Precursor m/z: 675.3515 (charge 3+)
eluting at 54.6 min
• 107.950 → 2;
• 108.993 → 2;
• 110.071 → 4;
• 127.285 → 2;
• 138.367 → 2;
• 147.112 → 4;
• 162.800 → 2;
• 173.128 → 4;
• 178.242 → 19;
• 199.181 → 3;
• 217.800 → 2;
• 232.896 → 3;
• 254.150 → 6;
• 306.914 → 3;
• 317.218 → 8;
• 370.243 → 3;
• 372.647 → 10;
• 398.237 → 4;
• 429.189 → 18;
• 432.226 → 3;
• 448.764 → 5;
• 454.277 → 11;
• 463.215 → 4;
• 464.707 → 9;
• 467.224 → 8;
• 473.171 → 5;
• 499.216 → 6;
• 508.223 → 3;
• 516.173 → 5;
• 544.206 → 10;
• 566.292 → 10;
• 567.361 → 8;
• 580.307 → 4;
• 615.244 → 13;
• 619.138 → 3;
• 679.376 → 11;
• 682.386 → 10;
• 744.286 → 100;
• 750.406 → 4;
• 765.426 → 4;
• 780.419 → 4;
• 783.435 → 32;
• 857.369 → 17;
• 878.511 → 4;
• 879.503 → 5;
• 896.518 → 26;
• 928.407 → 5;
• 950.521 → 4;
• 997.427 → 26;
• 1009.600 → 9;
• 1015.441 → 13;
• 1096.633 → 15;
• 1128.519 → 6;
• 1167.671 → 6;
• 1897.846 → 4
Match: M[Oxidation]EVN[Ammonia-loss]AAELASLLTDLHVAK
Chance of being right: 0.70
Other contenders: n/a
Observed mass: 2023.033 Da
Identified fragments:
110.071 → imm(H)
147.112 → y1
317.218 → y3
448.764 → y8(2+)
454.277 → y4
467.224 → internal-TDLH
473.171 → b4
544.206 → b5
567.361 → y5
615.244 → b6
682.386 → y6
744.286 → b7
765.426 → y7-H2O
783.435 → y7
857.369 → b8
878.511 → y8-H2O
896.518 → y8
928.407 → b9
997.427 → b10-H2O
1009.600 → y9
1015.441 → b10
1096.633 → y10
1128.519 → b11
1167.671 → y11

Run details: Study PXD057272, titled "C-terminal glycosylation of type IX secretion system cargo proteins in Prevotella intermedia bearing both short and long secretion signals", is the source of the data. The material is from Prevotella intermedia ATCC 25611 = DSM 20706. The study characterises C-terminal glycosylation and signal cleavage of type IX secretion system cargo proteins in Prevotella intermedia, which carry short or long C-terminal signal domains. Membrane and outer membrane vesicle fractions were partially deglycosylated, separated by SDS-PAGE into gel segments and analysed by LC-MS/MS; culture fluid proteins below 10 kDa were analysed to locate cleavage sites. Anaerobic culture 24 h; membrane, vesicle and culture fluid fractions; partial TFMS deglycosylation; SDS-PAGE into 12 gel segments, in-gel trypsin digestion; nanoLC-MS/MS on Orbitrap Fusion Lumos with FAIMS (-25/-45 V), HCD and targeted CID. The sample: strain: ATCC 25611; medium: brain-heart infusion and tryptic soy broth with hemin, vitamin K and cysteine; time: 24 h growth. The protease here was trypsin. The data come from Orbitrap Fusion Lumos.